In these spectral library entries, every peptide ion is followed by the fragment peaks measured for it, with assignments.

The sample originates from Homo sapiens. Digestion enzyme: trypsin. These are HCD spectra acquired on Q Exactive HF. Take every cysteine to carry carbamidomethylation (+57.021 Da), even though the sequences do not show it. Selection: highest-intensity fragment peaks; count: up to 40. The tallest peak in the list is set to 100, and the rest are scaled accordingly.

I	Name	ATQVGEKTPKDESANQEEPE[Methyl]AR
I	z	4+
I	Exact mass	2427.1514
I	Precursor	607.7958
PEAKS
173.092	7% b2
175.119	12% y1
200.140	5% internal-QV-CO
212.103	4% internal-TQ-H2O
213.124	4% internal-PE[Methyl]-CO
228.135	4% internal-QV
230.115	7% internal-TQ
240.099	6%
241.082	7%
241.118	4% internal-PE[Methyl]
243.638	11% y4++
246.156	14% y2
258.146	4% internal-EK
283.141	21% b3-H2O
301.151	16% b3
352.152	4%
389.215	8% y3
400.220	4% b4
469.242	6% y4-NH3
470.238	4%
472.252	9%
486.268	100% y4
545.237	4%
563.248	10%
597.299	10% y5-H2O
615.311	26% y5
628.297	5% internal-PKDESA
684.333	4%
721.861	5% b14++
726.350	5% y6-H2O
730.340	4%
742.343	4%
744.354	24% y6
779.385	4%
815.421	7% b8
855.389	4% y7-NH3
1039.429	3%
1043.508	8%
1142.560	4%
1157.547	4%
Match probability: 0.90